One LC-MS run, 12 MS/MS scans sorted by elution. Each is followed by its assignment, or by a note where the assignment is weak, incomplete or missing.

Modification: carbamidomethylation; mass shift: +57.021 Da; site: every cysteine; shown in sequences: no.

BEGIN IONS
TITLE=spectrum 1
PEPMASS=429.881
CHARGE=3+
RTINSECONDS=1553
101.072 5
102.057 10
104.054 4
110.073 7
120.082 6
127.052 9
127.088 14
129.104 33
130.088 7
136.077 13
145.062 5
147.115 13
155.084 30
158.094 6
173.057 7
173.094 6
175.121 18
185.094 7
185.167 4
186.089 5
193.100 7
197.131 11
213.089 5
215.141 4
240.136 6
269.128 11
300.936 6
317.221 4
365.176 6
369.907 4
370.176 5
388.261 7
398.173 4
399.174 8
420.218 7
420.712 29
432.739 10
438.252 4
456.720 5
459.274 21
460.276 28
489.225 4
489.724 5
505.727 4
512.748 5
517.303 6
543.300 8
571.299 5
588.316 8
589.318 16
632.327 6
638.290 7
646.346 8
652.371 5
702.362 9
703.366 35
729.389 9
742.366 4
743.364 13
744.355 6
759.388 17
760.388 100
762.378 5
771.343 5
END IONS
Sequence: unknown
Observed mass: 1286.621 Da

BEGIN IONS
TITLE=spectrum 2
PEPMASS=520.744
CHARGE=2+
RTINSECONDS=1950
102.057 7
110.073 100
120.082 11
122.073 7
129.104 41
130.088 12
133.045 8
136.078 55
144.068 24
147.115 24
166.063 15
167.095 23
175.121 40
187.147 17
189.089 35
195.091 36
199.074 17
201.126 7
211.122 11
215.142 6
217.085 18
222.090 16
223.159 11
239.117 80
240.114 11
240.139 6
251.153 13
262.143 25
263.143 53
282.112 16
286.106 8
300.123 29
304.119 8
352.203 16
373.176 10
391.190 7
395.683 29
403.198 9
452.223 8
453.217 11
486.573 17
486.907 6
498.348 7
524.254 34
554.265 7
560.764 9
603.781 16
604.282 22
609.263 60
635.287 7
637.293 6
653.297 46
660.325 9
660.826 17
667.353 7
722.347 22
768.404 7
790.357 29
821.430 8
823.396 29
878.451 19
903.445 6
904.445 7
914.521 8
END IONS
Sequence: DTTISMEDK at M+1 (near certain)
Molecular formula: C41H70N10O19S
Source protein: Two-component system regulatory protein YycI (yycI, A0AAW9K238)
Taxon: Carnobacterium maltaromaticum
Observed mass: 1039.473 Da (M+1 peak)
Order not fixed by the main ion series: D1-T2, S5-M6
Assigned peaks: [(147.12, "y1 +K"), (262.14, "y2 +D"), (391.19, "y3 +E"), (609.26, "y5 +SM"), (722.35, "y6 +I"), (823.40, "y7 +T"), (217.09, "b2 +DT"), (129.10, "y1-H2O"), (130.09, "y1-NH3"), (373.18, "y3-H2O"), (403.20, "y7-H2O^2"), (199.07, "b2-H2O"), (300.12, "b3-H2O"), (189.09, "a2"), (102.06, "E immonium")]

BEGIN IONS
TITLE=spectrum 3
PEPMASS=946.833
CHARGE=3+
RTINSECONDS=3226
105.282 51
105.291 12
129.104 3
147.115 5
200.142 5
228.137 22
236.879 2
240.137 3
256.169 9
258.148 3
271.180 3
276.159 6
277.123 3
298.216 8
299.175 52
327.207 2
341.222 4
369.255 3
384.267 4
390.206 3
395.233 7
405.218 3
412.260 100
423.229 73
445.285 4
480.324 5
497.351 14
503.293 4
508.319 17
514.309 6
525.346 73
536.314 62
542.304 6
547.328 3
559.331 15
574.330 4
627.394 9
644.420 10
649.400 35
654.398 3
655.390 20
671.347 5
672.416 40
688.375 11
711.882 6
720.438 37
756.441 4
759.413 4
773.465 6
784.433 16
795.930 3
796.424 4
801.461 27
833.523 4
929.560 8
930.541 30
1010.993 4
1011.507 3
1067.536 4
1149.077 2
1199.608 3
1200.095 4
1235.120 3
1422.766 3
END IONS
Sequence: AALLATYLNNAQTNFQSEKPDGTTIR at M+1 (very likely)
Molecular formula: C123H197N35O42
Source protein: Bifunctional metallophosphatase/5'-nucleotidase (RAK27_13095, A0AAW9JWC3)
Taxon: Carnobacterium maltaromaticum
Observed mass: 2837.477 Da (M+1 peak)
Order not fixed by the main ion series: A1-L3, N9-K19, P20-D21, G22-R26
Assigned peaks: [(547.33, "y5"), (759.41, "y7 +PD"), (1010.99, "y18^2"), (1067.54, "y19^2 +L"), (1149.08, "y20^2 +Y"), (1199.61, "y21^2 +T"), (1235.12, "y22^2 +A"), (256.17, "b3 +AAL"), (369.26, "b4 +L"), (271.18, "y2-NH3")]

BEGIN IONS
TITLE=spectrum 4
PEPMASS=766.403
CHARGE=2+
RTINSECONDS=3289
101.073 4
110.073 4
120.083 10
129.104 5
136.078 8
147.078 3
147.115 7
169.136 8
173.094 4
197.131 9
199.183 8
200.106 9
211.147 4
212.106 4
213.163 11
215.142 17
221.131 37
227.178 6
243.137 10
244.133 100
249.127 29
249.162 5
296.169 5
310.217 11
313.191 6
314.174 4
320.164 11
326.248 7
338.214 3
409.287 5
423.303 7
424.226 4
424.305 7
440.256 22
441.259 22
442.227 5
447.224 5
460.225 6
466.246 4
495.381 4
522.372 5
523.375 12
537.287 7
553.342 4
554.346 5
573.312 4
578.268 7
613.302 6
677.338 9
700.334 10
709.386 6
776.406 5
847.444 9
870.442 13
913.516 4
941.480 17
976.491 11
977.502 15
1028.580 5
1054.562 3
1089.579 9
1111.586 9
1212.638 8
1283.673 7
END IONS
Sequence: TFATGIAGISHAADSL (near certain)
Molecular formula: C67H106N18O23
Observed mass: 1530.791 Da
Order not fixed by the main ion series: T1-F2, G8-I9, H11-L16
Assigned peaks: [(613.30, "y6"), (700.33, "y7 +S"), (870.44, "y9 +GI"), (941.48, "y10 +A"), (1054.56, "y11 +I"), (1111.59, "y12 +G"), (1212.64, "y13 +T"), (1283.67, "y14 +A"), (249.13, "b2 +TF"), (320.16, "b3 +A"), (460.23, "b5-H2O"), (573.31, "b6-H2O"), (221.13, "a2"), (110.07, "H immonium"), (120.08, "F immonium")]

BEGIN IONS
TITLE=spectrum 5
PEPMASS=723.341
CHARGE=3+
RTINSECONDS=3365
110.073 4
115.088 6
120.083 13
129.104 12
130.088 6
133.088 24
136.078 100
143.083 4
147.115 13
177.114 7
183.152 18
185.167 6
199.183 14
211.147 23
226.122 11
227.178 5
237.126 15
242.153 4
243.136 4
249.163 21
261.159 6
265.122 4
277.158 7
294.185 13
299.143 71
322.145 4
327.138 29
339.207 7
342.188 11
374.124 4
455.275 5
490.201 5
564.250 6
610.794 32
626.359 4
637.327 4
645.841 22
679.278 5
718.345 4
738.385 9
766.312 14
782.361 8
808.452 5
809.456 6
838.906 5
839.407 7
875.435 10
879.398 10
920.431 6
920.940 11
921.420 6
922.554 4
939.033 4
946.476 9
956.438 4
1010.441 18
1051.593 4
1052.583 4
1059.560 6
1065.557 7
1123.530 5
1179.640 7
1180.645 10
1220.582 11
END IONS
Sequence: YYYIEDEMLAHSVEEFK at M+2 (near certain)
Molecular formula: C100H140N20O32S
Source protein: 6-phospho-beta-glucosidase (RAK27_10785, A0AAW9JV47)
Taxon: Carnobacterium maltaromaticum
Observed mass: 2167.001 Da (M+2 peak)
Order not fixed by the main ion series: E5-M8, S12-E15
Assigned peaks: [(147.12, "y1 +K"), (294.19, "y2 +F"), (738.39, "y6"), (875.44, "y7 +H"), (946.48, "y8 +A"), (1059.56, "y9 +L"), (782.36, "y13^2"), (838.91, "y14^2 +I"), (920.43, "y15^2 +Y"), (327.14, "b2 +YY"), (490.20, "b3 +Y"), (1010.44, "b16^2"), (129.10, "y1-H2O"), (130.09, "y1-NH3"), (277.16, "y2-NH3"), (299.14, "a2"), (243.14, "int(IE)"), (374.12, "int(EDE)"), (110.07, "H immonium"), (120.08, "F immonium"), (136.08, "Y immonium"), (839.41, "y14^2 isotope"), (920.94, "y15^2 isotope")]

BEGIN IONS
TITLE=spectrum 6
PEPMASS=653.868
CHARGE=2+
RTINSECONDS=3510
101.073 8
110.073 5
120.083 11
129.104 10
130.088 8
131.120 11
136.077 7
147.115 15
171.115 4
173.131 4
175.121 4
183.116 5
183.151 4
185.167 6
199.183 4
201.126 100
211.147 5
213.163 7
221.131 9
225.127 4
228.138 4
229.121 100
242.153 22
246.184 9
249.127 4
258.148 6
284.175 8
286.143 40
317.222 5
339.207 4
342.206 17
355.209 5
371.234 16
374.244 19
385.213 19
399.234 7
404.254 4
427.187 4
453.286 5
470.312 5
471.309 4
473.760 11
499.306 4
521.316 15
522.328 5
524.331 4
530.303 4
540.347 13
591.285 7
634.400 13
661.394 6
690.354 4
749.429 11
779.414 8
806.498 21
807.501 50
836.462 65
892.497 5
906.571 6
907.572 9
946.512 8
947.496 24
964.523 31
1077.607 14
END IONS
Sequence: DLLQSDLFGAVK at M+1 (near certain)
Molecular formula: C59H96N14O19
Source protein: NAD(P)H-binding protein (RAK27_14180, A0AAW9K5F4)
Taxon: Carnobacterium maltaromaticum
Observed mass: 1305.721 Da (M+1 peak)
Order not fixed by the main ion series: D1-L2
Assigned peaks: [(147.12, "y1 +K"), (246.18, "y2 +V"), (317.22, "y3 +A"), (374.24, "y4 +G"), (521.32, "y5 +F"), (634.40, "y6 +L"), (749.43, "y7 +D"), (836.46, "y8 +S"), (964.52, "y9 +Q"), (1077.61, "y10 +L"), (229.12, "b2 +DL"), (342.21, "b3 +L"), (129.10, "y1-H2O"), (130.09, "y1-NH3"), (946.51, "y9-H2O"), (947.50, "y9-NH3"), (473.76, "y9-H2O^2"), (530.30, "y10-H2O^2"), (201.13, "a2"), (171.12, "int(AV)"), (228.14, "int(GAV)"), (242.15, "int(LQ)"), (101.07, "Q immonium"), (120.08, "F immonium")]

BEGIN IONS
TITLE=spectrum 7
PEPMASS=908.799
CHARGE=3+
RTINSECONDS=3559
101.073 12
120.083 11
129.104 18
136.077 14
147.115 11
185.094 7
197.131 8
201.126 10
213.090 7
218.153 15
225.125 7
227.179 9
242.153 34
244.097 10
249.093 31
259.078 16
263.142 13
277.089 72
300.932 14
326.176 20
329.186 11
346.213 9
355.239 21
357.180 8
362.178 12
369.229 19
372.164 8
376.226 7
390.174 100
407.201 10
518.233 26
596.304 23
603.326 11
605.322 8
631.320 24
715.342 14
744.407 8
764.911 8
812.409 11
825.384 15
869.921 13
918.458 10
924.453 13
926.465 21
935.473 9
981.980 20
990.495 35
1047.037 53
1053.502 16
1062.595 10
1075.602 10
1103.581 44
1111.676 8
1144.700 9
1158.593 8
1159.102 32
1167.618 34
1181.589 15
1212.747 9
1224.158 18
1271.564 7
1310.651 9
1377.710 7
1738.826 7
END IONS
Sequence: M[Oxidation]EIQLLQIDAELEKEVNDSYQAK at M+1 (near certain)
Molecular formula: C117H191N29O43S
Source protein: Polyribonucleotide nucleotidyltransferase (pnp, A0AAW9JXG9)
Taxon: Carnobacterium maltaromaticum
Observed mass: 2723.375 Da (M+1 peak)
Order not fixed by the main ion series: M1-E2, A10-E13, N17-Y20
Assigned peaks: [(147.12, "y1 +K"), (218.15, "y2 +A"), (346.21, "y3 +Q"), (825.38, "y7"), (924.45, "y8 +V"), (1053.50, "y9 +E"), (1181.59, "y10 +K"), (812.41, "y14^2"), (1738.83, "y15 +D"), (869.92, "y15^2"), (926.47, "y16^2 +I"), (990.50, "y17^2 +Q"), (1047.04, "y18^2 +L"), (1103.58, "y19^2 +L"), (1167.62, "y20^2 +Q"), (1224.16, "y21^2 +I"), (277.09, "b2 +M[Oxidation]E"), (390.17, "b3 +I"), (518.23, "b4 +Q"), (631.32, "b5 +L"), (744.41, "b6 +L"), (129.10, "y1-H2O"), (201.13, "y2-NH3"), (329.19, "y3-NH3"), (981.98, "y17-NH3^2"), (1159.10, "y20-NH3^2"), (213.09, "b2-CH4SO"), (259.08, "b2-H2O"), (326.18, "b3-CH4SO"), (372.16, "b3-H2O"), (249.09, "a2"), (362.18, "a3"), (603.33, "a5"), (227.18, "int(LL)"), (242.15, "int(IQ)"), (355.24, "int(IQL)"), (357.18, "int(QID)"), (101.07, "Q immonium"), (136.08, "Y immonium")]

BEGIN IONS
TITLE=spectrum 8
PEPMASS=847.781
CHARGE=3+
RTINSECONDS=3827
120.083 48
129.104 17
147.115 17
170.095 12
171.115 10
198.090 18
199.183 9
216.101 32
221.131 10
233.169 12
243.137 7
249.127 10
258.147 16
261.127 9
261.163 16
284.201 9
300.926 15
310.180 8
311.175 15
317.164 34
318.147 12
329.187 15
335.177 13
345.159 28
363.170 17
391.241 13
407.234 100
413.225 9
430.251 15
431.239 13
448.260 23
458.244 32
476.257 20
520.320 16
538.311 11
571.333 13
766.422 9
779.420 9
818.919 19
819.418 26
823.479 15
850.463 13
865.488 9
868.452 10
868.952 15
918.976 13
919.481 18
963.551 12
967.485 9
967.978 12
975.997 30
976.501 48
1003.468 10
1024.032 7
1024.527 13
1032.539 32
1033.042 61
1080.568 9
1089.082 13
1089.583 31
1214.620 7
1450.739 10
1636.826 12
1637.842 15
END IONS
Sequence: GGTFLLNTVWDDEKLAQMLPYK at M+2 (near certain)
Molecular formula: C117H179N27O34S
Source protein: Pyruvate:ferredoxin (Flavodoxin) oxidoreductase (nifJ, A0AAW9JV02)
Taxon: Carnobacterium maltaromaticum
Observed mass: 2540.321 Da (M+2 peak)
Order not fixed by the main ion series: G1-T3, D11-K14, Q17-M18
Assigned peaks: [(147.12, "y1 +K"), (310.18, "y2 +Y"), (407.23, "y3 +P"), (520.32, "y4 +L"), (779.42, "y6 +QM"), (850.46, "y7 +A"), (963.55, "y8 +L"), (1450.74, "y12"), (1636.83, "y13 +W"), (818.92, "y13^2"), (868.45, "y14^2 +V"), (918.98, "y15^2 +T"), (976.00, "y16^2 +N"), (1032.54, "y17^2 +L"), (1089.08, "y18^2 +L"), (216.10, "b3 +GGT"), (363.17, "b4 +F"), (476.26, "b5 +L"), (1089.58, "b10"), (129.10, "y1-H2O"), (967.49, "y16-NH3^2"), (1024.03, "y17-NH3^2"), (1080.57, "y18-NH3^2"), (198.09, "b3-H2O"), (345.16, "b4-H2O"), (458.24, "b5-H2O"), (571.33, "b6-H2O"), (335.18, "a4"), (448.26, "a5"), (221.13, "int(TF-CO)"), (233.17, "int(FL-CO)"), (249.13, "int(TF)"), (258.15, "int(EK)"), (261.13, "int(PY)"), (261.16, "int(FL)"), (311.18, "int(LNT-H2O)"), (329.19, "int(LNT)"), (120.08, "F immonium"), (819.42, "y13^2 isotope"), (868.95, "y14^2 isotope"), (919.48, "y15^2 isotope"), (976.50, "y16^2 isotope"), (1024.53, "y17-NH3^2 isotope"), (1033.04, "y17^2 isotope"), (1637.84, "y13 isotope")]

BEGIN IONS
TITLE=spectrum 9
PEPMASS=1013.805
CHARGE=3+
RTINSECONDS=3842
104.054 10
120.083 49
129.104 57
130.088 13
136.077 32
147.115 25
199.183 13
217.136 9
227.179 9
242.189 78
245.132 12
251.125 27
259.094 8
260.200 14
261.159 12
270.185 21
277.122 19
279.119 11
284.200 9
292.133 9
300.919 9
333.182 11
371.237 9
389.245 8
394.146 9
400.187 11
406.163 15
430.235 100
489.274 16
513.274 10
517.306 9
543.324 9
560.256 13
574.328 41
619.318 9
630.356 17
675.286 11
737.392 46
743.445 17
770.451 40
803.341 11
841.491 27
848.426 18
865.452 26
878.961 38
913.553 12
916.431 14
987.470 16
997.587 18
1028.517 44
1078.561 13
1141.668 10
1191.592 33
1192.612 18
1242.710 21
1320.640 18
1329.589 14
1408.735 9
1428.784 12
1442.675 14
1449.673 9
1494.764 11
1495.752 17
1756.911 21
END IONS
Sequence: MFDSTELKFDDIFEEYYQYGQELK at M+1 (near certain)
Molecular formula: C140H196N28O46S
Source protein: Adenylosuccinate synthetase (purA, A0AAW9K7M9)
Taxon: Carnobacterium maltaromaticum
Observed mass: 3038.393 Da (M+1 peak)
Order not fixed by the main ion series: M1-F2, S4-D11
Assigned peaks: [(147.12, "y1 +K"), (260.20, "y2 +L"), (389.25, "y3 +E"), (517.31, "y4 +Q"), (574.33, "y5 +G"), (737.39, "y6 +Y"), (865.45, "y7 +Q"), (1028.52, "y8 +Y"), (1191.59, "y9 +Y"), (1320.64, "y10 +E"), (1449.67, "y11 +E"), (279.12, "b2 +MF"), (394.15, "b3 +D"), (1329.59, "b11"), (1442.68, "b12 +I"), (129.10, "y1-H2O"), (130.09, "y1-NH3"), (242.19, "y2-H2O"), (371.24, "y3-H2O"), (848.43, "y7-NH3"), (251.13, "a2"), (406.16, "int(FEE)"), (104.05, "M immonium"), (120.08, "F immonium"), (136.08, "Y immonium")]

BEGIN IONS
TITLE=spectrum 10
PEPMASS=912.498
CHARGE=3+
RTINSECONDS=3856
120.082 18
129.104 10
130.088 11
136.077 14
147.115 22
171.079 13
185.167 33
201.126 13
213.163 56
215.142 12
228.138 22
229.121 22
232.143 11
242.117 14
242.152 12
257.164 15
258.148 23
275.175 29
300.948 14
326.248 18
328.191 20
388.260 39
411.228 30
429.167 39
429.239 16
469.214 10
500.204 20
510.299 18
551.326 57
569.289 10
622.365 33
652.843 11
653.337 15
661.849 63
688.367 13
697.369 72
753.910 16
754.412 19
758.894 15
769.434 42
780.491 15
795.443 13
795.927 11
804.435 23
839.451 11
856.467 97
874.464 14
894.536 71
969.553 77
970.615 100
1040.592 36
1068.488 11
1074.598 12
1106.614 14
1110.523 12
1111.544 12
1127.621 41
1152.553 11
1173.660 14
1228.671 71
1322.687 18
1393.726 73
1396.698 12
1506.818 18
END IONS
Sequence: VLIFGHLNPDTDAITSAISFAYLQK at M+1 (near certain)
Molecular formula: C127H196N30O37
Observed mass: 2734.472 Da (M+1 peak)
Order not fixed by the main ion series: V1-L2, F4-L7, P9-D10, T11-D12
Assigned peaks: [(147.12, "y1 +K"), (275.18, "y2 +Q"), (388.26, "y3 +L"), (551.33, "y4 +Y"), (622.37, "y5 +A"), (769.43, "y6 +F"), (856.47, "y7 +S"), (969.55, "y8 +I"), (1040.59, "y9 +A"), (1127.62, "y10 +S"), (1228.67, "y11 +T"), (213.16, "b2 +VL"), (326.25, "b3 +I"), (780.49, "b7"), (894.54, "b8 +N"), (1106.61, "b10 +PD"), (1322.69, "b12 +TD"), (661.85, "b12^2"), (1393.73, "b13 +A"), (697.37, "b13^2"), (1506.82, "b14 +I"), (753.91, "b14^2"), (804.44, "b15^2 +T"), (129.10, "y1-H2O"), (130.09, "y1-NH3"), (257.16, "y2-H2O"), (258.15, "y2-NH3"), (652.84, "b12-H2O^2"), (653.34, "b12-NH3^2"), (688.37, "b13-H2O^2"), (795.93, "b15-NH3^2"), (874.46, "b17-H2O^2"), (185.17, "a2"), (201.13, "int(IS)"), (215.14, "int(IT)"), (228.14, "int(LN)"), (242.15, "int(LQ)"), (429.17, "int(PDTD)"), (469.21, "int(SFAY)"), (500.20, "int(PDTDA)"), (120.08, "F immonium"), (136.08, "Y immonium"), (754.41, "b14^2 isotope")]

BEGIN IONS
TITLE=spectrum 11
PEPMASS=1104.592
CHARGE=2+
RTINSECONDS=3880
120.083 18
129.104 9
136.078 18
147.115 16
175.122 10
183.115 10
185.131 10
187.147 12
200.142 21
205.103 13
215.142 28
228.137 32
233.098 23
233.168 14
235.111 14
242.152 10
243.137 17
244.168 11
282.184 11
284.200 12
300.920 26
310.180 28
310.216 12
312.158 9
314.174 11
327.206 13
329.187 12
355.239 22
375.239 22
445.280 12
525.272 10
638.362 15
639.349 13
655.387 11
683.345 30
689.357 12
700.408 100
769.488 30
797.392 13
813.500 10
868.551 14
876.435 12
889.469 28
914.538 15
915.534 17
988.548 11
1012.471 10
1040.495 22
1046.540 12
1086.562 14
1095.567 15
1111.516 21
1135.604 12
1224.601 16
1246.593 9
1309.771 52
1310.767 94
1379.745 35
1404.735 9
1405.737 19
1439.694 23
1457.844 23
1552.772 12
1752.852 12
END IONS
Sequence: QVVSQLLSQLADQNPFEYK at M+1 (near certain)
Molecular formula: C99H155N25O32
Source protein: tRNA(Ile)-lysidine synthase (tilS, A0AAW9JWH2)
Taxon: Carnobacterium maltaromaticum
Observed mass: 2207.169 Da (M+1 peak)
Order not fixed by the main ion series: Q1-V2, S4-L6, S8-Q9, A11-Q13, P15-E17
Assigned peaks: [(147.12, "y1 +K"), (310.18, "y2 +Y"), (683.35, "y5 +PFE"), (797.39, "y6 +N"), (1111.52, "y9 +ADQ"), (1224.60, "y10 +L"), (1439.69, "y12 +SQ"), (1552.77, "y13 +L"), (228.14, "b2 +QV"), (327.21, "b3 +V"), (655.39, "b6 +SQL"), (129.10, "y1-H2O"), (525.27, "b5-NH3"), (638.36, "b6-NH3"), (200.14, "a2"), (1095.57, "p-NH3^2"), (329.19, "int(SQL)"), (355.24, "int(QLL)"), (120.08, "F immonium"), (136.08, "Y immonium")]

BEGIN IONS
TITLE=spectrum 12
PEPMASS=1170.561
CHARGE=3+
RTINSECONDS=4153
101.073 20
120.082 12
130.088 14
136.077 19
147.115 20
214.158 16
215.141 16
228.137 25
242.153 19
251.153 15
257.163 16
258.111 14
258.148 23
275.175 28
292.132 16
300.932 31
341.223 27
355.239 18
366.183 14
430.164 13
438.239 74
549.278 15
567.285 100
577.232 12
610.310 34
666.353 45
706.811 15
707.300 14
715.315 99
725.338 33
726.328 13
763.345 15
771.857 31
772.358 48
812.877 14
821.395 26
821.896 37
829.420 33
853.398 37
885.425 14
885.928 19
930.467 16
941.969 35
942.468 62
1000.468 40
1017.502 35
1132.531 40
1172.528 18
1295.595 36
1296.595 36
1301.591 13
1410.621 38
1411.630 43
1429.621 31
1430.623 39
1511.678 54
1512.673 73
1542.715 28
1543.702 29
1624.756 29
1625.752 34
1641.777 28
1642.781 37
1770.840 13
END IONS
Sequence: HLDMLDQFGDQELVQLLTDYDSTYVEYQK at M+3 (likely) or HLDMLDQFGDQELVQ[Deamidated]LLTDYDSTYVEYQK at M+2 (long shot)
Either deamidation, or the instrument picked a heavier isotope.
Source protein: DNA repair protein RecN (recN, A0AAW9JNX6)
Taxon: Carnobacterium maltaromaticum
Observed mass: 3508.661 Da (M+3 peak)
Assigned peaks (first sequence): [(147.12, "y1 +K"), (275.18, "y2 +Q"), (438.24, "y3 +Y"), (567.29, "y4 +E"), (666.35, "y5 +V"), (829.42, "y6 +Y"), (930.47, "y7 +T"), (1017.50, "y8 +S"), (1132.53, "y9 +D"), (1295.60, "y10 +Y"), (1410.62, "y11 +D"), (1511.68, "y12 +T"), (1624.76, "y13 +L"), (812.88, "y13^2"), (251.15, "b2 +HL"), (366.18, "b3 +D"), (610.31, "b5 +ML"), (725.34, "b6 +D"), (853.40, "b7 +Q"), (1000.47, "b8 +F"), (1172.53, "b10 +GD"), (1429.62, "b12 +QE"), (715.32, "b12^2"), (1542.72, "b13 +L"), (771.86, "b13^2"), (1641.78, "b14 +V"), (821.40, "b14^2"), (885.43, "b15^2 +Q"), (941.97, "b16^2 +L"), (130.09, "y1-NH3"), (257.16, "y2-H2O"), (258.15, "y2-NH3"), (549.28, "y4-H2O"), (763.35, "b13-NH3^2"), (214.16, "int(QL-CO)"), (215.14, "int(LT)"), (228.14, "int(VQ)"), (242.15, "int(QL)"), (258.11, "int(QE)"), (292.13, "int(YQ)"), (341.22, "int(LVQ)"), (355.24, "int(QLL)"), (430.16, "int(GDQE)"), (101.07, "Q immonium"), (120.08, "F immonium"), (136.08, "Y immonium"), (772.36, "b13^2 isotope"), (821.90, "b14^2 isotope"), (885.93, "b15^2 isotope"), (942.47, "b16^2 isotope"), (1296.60, "y10 isotope"), (1411.63, "y11 isotope"), (1430.62, "b12 isotope"), (1512.67, "y12 isotope"), (1625.75, "y13 isotope"), (1642.78, "b14 isotope")]

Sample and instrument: Sample details: material: bacterial cells; medium: meat simulation medium; time: exponential growth phase. Protease used: trypsin. The measurements used Q Exactive HF-X as the mass spectrometer and HCD for fragmentation.